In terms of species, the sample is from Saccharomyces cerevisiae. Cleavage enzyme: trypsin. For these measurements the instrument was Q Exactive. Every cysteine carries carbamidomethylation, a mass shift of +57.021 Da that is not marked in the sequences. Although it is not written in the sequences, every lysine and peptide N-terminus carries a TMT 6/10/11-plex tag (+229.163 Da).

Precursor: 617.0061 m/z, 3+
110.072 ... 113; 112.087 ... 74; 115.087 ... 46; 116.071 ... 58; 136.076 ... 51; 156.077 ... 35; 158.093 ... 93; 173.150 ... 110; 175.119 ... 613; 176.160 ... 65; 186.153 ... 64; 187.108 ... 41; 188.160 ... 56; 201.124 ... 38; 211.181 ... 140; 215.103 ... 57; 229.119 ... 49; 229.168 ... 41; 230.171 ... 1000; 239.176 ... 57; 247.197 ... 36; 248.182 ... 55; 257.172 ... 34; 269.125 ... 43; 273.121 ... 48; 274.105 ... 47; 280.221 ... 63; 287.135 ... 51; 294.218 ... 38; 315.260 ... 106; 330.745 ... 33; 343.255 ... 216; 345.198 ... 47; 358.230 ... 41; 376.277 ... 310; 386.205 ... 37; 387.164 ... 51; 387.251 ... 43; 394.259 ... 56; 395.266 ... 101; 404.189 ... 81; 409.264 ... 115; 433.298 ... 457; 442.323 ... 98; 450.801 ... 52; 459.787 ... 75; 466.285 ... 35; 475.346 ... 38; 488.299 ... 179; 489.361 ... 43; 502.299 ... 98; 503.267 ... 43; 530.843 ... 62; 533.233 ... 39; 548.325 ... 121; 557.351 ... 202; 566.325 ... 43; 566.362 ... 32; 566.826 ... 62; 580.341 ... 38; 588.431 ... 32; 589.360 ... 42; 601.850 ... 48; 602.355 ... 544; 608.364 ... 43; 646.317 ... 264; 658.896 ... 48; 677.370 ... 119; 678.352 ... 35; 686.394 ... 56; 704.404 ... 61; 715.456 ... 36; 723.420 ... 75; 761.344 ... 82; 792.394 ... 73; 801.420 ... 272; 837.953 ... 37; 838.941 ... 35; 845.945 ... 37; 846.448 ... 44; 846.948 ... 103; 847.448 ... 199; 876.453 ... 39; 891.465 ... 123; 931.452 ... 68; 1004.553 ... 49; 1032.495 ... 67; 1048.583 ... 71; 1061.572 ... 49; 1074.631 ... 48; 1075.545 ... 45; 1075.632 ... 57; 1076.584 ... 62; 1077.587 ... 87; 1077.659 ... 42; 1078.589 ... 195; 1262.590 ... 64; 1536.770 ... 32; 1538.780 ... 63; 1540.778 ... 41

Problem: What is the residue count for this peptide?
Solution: 12 residues long.

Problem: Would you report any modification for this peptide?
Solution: The answer is no.

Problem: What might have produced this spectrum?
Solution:
* KTETGIDLENDR (confidence 0.99)

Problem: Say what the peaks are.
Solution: R-NH3 immonium (112.09), y1-NH3+ (158.09), y1+ (175.12), cleaved tag (230.17), y2-NH3+ (273.12), b1++ (294.22), y3-NH3+ (387.16), y3+ (404.19), b3++ (409.26), b4++ (459.79), b5++ (488.30), y4+ (533.23), b7++ (602.36), y5+ (646.32), b8++ (658.90), b9++ (723.42), y6+ (761.34), b11++ (837.95), y8+ (931.45), y9+ (1032.50), y11+ (1262.59)